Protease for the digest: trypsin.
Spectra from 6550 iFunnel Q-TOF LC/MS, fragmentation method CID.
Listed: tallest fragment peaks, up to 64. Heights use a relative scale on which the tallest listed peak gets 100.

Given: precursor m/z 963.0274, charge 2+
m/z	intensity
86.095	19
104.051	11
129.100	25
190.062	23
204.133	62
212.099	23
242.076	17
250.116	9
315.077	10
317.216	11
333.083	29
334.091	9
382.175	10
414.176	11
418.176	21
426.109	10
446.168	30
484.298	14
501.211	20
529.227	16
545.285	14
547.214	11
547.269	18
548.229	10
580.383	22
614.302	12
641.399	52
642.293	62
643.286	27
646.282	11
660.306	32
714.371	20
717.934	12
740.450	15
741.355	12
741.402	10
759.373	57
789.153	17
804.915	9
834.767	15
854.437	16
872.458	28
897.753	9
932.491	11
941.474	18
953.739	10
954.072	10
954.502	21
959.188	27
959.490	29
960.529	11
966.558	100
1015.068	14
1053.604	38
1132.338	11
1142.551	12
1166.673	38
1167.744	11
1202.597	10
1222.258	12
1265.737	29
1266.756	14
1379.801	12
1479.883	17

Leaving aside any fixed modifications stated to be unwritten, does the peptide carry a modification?
Yes. Reportable: carbamidomethylation on C2.

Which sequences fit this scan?
DC[Carbamidomethyl]GLTIVLSPEVPNLIGK
Certainty: firm

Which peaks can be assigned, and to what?
imm(L/I): 86.095
y1-H2O: 129.100
y2: 204.133
b3-H2O: 315.077
y3: 317.216
b3: 333.083
a4: 418.176
b4: 446.168
b5: 547.214
y6: 641.399
b6-H2O: 642.293
b6: 660.306
y14++: 740.450
b7-H2O: 741.355
b7: 759.373
b8-H2O: 854.437
b8: 872.458
b9-H2O: 941.474
precursor-NH3++: 954.502
b9: 959.490
y9: 966.558
y10: 1053.604
y11: 1166.673
y12: 1265.737
y14: 1479.883

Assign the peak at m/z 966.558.
m/z 966.558 is y9: the last 9 residues (PEVPNLIGK), charge 1+.

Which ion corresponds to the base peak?
The ion at m/z 966.558 is y9, corresponding to the last 9 residues (PEVPNLIGK), charge 1+.

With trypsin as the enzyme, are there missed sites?
None were missed.